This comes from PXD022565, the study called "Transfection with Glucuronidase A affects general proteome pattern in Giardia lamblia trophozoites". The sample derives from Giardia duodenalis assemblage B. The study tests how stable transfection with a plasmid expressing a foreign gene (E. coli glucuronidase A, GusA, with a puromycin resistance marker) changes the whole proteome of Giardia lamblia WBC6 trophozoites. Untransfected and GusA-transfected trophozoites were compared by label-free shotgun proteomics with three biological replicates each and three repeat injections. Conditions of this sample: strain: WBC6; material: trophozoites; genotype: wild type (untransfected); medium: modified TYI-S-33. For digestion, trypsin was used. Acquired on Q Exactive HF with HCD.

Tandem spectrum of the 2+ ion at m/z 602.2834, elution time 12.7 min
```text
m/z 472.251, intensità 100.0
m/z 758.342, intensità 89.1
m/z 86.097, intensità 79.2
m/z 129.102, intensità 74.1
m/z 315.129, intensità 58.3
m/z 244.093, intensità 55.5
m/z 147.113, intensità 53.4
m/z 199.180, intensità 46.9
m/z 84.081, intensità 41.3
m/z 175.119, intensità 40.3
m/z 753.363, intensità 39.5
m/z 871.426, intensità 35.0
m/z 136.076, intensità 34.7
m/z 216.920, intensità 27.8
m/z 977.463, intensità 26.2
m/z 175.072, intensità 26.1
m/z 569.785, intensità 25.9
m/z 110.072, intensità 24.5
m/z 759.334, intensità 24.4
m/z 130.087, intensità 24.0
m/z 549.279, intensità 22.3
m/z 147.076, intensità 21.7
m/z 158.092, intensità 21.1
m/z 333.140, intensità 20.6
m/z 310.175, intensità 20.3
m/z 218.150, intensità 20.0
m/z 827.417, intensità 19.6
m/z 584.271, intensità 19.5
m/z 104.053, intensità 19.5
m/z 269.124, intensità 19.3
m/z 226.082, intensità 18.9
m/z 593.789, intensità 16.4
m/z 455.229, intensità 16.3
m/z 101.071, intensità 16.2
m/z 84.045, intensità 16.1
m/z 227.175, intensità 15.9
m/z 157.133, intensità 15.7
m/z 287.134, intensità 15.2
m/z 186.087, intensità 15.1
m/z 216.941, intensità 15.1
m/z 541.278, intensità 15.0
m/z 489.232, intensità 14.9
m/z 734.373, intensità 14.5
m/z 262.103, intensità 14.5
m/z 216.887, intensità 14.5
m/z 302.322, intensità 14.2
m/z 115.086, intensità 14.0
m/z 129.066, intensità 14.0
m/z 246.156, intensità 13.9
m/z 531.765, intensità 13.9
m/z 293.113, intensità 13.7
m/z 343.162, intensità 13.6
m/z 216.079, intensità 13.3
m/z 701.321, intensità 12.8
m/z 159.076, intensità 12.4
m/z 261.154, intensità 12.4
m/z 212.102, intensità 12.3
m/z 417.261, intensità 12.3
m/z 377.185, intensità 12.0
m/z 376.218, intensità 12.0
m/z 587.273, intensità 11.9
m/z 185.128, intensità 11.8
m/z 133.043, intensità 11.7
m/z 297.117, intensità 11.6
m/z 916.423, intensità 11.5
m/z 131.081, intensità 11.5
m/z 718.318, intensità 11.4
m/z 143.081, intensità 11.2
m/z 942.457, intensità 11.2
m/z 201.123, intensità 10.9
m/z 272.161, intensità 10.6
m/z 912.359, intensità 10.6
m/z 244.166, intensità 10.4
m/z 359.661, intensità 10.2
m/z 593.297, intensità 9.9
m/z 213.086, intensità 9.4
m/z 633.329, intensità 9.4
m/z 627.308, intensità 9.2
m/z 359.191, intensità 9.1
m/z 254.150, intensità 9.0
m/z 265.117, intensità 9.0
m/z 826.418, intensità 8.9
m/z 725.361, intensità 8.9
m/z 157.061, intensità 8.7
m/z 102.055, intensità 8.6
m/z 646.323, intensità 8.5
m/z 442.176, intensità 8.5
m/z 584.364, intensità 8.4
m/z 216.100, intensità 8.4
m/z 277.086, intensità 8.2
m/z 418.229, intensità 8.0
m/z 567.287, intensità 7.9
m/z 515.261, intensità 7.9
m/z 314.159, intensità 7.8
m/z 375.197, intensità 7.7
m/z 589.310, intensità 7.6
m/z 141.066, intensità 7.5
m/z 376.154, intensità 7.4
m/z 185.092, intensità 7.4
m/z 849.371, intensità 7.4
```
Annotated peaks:
m/z 84.081: imm. K-NH3
m/z 86.097: imm. L/I
m/z 129.102: y1-H2O
m/z 130.087: y1-NH3
m/z 147.076: a2
m/z 147.113: y1
m/z 157.061: b2-H2O
m/z 175.072: b2
m/z 244.093: b3-H2O
m/z 254.150: internal SAL-H2O
m/z 261.154: y2
m/z 262.103: b3
m/z 272.161: internal SAL
m/z 315.129: b4-H2O
m/z 333.140: b4
m/z 359.191: internal SSAL
m/z 375.197: y3
m/z 455.229: y4-NH3
m/z 472.251: y4
m/z 587.273: y5
m/z 701.321: y6
m/z 758.342: y7
m/z 871.426: y8
m/z 942.457: y9
Assignment: SSSALGNDPNNK
How sure: 0.99
PTMs: none
Formula: C47H78N16O21
Calculated monoisotopic mass: 1202.5527 Da
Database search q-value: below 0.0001
Measured neutral mass: 1202.552 Da